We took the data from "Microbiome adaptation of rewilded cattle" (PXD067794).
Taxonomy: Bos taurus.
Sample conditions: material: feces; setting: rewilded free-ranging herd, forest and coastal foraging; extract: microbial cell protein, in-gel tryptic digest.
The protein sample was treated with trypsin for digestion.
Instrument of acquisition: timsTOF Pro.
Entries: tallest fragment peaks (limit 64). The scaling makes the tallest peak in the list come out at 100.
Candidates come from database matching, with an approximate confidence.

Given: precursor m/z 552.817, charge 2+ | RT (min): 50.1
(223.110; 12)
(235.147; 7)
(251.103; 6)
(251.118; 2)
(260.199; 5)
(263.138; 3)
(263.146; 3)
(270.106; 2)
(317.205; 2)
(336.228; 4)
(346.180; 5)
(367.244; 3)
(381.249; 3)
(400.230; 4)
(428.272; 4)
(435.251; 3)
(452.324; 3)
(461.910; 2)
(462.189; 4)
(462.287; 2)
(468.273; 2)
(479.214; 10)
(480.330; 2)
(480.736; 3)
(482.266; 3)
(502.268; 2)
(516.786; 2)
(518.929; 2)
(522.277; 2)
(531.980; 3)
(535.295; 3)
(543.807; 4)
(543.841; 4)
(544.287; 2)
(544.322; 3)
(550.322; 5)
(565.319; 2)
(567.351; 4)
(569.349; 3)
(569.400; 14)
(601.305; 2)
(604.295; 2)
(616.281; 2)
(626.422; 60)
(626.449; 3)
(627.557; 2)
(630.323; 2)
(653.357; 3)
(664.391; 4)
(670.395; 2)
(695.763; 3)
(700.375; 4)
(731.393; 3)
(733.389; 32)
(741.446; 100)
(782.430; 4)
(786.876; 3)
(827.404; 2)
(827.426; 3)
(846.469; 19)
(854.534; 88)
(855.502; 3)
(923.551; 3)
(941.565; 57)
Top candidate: YSLDGPLVLK (0.99)
Modifications: none | Theoretical neutral mass: 1103.6227 Da | Intensity explained: 66% | Bond coverage: 6 of 9 | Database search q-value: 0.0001 | Observed mass: 1103.619 Da | Stretches of unproven order: P6-V8, L9-K10
Fragment annotation:
223.11 → a(2)
251.10 → b(2)
260.20 → y(2)
270.11 → int DGP
346.18 → b(3)-H2O
462.29 → y(9)-H2O 2+
479.21 → b(4)
543.81 → precursor-H2O 2+
569.40 → y(5)
626.42 → y(6)
741.45 → y(7)
827.43 → b(8)-H2O
854.53 → y(8)
923.55 → y(9)-H2O
941.57 → y(9)